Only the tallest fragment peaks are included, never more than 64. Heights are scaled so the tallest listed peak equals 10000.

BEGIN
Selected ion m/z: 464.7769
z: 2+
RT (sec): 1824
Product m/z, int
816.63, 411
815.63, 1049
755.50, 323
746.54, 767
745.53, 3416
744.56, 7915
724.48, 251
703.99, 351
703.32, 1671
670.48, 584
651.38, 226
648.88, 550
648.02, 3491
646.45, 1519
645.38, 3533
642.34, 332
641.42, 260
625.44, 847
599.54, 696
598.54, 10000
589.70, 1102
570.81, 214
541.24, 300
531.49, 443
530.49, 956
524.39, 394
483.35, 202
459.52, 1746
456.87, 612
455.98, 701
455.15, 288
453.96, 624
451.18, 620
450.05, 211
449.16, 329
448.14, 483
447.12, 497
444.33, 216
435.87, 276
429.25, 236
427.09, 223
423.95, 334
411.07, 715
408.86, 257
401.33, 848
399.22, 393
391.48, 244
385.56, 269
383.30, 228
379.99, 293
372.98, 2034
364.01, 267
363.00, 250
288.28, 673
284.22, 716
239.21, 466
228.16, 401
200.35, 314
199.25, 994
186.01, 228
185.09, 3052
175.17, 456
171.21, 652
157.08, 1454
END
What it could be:
#1 LAVDELLR (0.99)
Formula: C41H73N11O13; Calculated mass: 927.5389 Da; Precursor error: +0.3 ppm; Intensity explained: 46%; Cleavages seen: 7 of 7
Annotation:
- a2 or y1-H2O, 157.08
- y1, 175.17
- b2, 185.09
- b3, 284.22
- y2, 288.28
- y6++, 372.98
- y3-H2O, 383.30
- b4, 399.22
- y3, 401.33
- y4, 530.49
- y4 M+1, 531.49
- b6, 641.42
- y5, 645.38
- y5 M+1, 646.45
- y6, 744.56
- y6 M+1, 745.53
- y7, 815.63
- y7 M+1, 816.63

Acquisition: Source species: Eubacterium limosum. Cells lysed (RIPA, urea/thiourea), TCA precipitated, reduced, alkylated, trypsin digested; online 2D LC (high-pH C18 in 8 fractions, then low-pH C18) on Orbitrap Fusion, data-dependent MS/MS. Sample details: strain: ATCC 8486; genome: CP019962.1; material: cells; treatment: gamma-butyrobetaine as growth substrate; dose: 50 mM; medium: defined anaerobic low salt medium. Proteins were digested with trypsin. The mass spectrometer was Orbitrap Fusion. MS2 resolution: low (0.5 m/z tolerance).